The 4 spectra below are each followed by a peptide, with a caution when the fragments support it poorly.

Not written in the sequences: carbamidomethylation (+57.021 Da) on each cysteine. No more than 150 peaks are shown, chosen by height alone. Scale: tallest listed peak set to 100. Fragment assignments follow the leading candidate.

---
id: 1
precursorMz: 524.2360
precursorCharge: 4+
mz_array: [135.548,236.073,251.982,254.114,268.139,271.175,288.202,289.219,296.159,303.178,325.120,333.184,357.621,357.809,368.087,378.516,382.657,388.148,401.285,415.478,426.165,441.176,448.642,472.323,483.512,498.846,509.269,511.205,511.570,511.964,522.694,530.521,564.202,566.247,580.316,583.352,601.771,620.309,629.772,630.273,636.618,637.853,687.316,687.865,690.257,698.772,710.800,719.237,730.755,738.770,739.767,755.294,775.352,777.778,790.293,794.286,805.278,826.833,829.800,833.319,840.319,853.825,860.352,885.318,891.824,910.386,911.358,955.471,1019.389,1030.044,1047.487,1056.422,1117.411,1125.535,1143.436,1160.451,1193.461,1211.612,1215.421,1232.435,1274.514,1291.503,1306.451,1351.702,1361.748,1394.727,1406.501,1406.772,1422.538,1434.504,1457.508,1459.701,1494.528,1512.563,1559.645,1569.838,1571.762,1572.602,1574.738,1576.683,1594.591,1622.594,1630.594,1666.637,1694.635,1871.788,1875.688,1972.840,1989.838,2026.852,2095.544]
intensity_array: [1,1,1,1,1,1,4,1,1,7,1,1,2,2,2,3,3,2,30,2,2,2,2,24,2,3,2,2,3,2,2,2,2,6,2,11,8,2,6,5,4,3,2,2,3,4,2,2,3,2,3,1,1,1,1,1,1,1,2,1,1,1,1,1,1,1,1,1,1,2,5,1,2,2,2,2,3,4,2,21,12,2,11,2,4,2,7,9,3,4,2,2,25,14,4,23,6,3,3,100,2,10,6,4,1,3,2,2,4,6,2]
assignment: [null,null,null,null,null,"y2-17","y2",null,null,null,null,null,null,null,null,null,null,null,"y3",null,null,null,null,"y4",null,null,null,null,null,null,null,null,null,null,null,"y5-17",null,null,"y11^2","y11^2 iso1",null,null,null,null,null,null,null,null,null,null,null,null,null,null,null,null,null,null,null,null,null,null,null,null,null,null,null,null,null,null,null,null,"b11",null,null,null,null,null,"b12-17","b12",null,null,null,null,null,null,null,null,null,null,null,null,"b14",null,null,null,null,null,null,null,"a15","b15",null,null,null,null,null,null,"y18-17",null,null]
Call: STNGDTFLGGEDFDQALLR + a potassium ion in place of a proton (+37.956 Da) (site open) 0.40

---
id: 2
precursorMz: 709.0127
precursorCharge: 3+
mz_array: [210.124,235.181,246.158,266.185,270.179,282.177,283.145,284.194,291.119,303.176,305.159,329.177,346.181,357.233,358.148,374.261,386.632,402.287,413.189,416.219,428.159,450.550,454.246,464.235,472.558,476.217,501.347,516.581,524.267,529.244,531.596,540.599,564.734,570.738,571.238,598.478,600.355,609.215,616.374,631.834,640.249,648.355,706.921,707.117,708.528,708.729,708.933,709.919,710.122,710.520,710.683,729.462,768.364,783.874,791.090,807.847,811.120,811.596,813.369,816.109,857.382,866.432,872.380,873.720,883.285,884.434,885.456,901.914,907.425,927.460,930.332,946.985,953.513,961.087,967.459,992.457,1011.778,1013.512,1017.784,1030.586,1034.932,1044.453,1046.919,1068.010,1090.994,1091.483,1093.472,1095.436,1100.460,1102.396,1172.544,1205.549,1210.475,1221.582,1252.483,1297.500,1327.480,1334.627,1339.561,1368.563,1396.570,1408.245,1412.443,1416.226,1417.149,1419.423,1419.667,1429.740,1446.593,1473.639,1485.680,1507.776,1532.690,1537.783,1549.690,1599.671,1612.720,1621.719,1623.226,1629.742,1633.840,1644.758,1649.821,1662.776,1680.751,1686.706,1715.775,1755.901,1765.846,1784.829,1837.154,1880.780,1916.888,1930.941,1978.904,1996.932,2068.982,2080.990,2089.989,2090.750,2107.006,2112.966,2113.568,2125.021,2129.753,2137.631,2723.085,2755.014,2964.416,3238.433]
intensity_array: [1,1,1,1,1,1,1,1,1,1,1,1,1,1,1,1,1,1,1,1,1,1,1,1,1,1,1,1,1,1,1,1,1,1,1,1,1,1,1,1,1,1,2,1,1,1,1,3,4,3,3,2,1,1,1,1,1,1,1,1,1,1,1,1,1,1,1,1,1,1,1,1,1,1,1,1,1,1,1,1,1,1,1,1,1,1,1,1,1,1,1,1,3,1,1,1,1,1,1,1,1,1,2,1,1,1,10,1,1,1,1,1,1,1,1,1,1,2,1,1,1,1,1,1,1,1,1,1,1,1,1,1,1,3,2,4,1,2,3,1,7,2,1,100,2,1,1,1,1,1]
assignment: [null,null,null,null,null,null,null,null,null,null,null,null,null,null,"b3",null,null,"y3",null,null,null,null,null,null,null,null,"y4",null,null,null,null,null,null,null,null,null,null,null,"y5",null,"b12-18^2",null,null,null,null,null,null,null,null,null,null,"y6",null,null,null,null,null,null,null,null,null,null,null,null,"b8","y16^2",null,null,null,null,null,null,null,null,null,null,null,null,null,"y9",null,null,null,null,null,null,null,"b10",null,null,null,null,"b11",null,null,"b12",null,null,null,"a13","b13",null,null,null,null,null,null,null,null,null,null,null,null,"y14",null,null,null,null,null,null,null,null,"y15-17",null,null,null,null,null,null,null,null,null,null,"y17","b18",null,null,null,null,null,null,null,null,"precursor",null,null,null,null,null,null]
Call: GHYTEGAELVDSVLDVVRK with a calcium ion in place of two protons (+37.947 Da); the site is not settled 0.40

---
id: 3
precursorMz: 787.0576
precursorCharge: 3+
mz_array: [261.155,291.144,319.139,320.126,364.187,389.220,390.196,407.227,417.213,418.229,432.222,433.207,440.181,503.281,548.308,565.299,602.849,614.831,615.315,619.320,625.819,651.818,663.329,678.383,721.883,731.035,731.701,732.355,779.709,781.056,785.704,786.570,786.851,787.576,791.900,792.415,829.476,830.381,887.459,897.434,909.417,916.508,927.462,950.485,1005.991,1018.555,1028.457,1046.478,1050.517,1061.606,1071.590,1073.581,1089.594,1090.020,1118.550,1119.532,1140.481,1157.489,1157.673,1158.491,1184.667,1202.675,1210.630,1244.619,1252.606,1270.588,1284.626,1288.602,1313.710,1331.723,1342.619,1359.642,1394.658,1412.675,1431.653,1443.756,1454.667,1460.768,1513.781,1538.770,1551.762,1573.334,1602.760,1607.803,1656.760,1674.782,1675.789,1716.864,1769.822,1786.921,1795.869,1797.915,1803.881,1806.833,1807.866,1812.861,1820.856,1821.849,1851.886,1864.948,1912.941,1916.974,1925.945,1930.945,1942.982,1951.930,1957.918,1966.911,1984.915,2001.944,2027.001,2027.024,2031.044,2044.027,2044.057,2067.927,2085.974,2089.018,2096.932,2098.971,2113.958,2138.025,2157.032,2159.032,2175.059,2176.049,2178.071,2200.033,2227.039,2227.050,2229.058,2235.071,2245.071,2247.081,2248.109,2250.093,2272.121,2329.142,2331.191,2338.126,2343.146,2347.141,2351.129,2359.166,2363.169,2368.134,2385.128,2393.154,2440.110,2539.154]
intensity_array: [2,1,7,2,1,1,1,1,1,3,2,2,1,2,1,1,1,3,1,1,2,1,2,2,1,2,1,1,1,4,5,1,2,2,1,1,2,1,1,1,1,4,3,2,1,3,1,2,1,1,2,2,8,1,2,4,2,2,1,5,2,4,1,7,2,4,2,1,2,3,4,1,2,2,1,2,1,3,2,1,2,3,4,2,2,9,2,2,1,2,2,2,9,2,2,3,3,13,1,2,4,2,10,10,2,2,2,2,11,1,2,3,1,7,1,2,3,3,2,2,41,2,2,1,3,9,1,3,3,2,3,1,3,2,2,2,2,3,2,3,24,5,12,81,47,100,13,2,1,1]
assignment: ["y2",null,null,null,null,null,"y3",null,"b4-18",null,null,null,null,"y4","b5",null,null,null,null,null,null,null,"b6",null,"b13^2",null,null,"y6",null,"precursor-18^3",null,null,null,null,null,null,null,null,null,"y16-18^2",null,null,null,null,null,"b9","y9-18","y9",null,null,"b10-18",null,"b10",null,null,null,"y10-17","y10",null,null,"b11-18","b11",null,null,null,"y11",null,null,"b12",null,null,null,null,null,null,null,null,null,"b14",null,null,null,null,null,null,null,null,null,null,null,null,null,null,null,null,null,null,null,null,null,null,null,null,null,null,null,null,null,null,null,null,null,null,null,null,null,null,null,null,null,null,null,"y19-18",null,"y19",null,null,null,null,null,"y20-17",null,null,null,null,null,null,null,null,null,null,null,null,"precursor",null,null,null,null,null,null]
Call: LASYLDKVQALE[-18.0106]EANNDLENK 0.25

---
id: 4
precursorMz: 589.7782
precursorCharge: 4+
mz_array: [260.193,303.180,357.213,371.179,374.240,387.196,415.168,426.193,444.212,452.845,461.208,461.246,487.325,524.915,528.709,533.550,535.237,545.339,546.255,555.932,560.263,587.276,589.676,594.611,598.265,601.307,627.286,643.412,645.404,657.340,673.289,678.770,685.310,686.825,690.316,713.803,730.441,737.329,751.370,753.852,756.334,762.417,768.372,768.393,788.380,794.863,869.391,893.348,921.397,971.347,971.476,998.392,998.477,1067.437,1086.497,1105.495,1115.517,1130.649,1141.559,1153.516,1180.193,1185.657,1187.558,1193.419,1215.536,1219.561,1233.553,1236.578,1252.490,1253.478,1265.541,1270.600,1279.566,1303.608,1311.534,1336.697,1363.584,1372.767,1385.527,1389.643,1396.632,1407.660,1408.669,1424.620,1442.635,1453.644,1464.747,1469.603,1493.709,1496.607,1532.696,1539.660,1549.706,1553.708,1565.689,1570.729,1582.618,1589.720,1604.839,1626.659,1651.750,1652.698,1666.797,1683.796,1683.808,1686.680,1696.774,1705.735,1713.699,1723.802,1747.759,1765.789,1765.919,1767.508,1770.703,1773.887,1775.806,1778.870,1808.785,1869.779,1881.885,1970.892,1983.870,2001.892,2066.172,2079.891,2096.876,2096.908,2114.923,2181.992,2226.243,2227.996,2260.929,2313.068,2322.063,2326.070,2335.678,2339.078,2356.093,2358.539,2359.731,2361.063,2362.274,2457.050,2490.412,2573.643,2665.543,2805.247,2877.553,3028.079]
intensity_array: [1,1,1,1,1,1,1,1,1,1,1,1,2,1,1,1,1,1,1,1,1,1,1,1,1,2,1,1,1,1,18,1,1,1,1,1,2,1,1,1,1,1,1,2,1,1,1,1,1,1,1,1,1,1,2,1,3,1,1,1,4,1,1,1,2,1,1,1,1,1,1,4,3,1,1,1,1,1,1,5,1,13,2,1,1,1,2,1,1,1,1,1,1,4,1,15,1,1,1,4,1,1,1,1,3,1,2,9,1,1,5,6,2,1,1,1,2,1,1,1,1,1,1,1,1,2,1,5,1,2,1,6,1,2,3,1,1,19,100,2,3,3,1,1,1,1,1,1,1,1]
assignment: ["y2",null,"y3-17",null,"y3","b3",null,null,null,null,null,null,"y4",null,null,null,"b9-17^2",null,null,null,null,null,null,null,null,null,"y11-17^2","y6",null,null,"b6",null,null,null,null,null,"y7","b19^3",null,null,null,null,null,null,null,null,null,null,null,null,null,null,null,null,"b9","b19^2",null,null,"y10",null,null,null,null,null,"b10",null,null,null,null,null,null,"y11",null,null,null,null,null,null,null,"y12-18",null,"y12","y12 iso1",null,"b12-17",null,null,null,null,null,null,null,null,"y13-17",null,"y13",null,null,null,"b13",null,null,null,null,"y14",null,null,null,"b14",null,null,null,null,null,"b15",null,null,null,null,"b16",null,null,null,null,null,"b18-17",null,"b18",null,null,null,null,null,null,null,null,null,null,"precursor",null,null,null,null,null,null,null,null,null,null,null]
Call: TREGNDLYHEMIESGVINLK plus a calcium ion in place of two protons (+37.947 Da), site not determined 0.90

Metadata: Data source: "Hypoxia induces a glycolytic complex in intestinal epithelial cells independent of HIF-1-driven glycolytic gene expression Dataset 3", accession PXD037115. Sample source (organism): Homo sapiens. The study asks how hypoxia promotes glycolysis beyond HIF-1-driven transcription of glycolytic enzymes. Rate-limiting glycolytic enzymes were immunoprecipitated from Caco-2 intestinal epithelial cells kept in normoxia or hypoxia (1% O2), and their interactomes were analysed by mass spectrometry. Proteins were proteolysed with trypsin. The data come from Q Exactive. Fragment m/z values are singly charged equivalents where a charge could be assigned, and as recorded otherwise.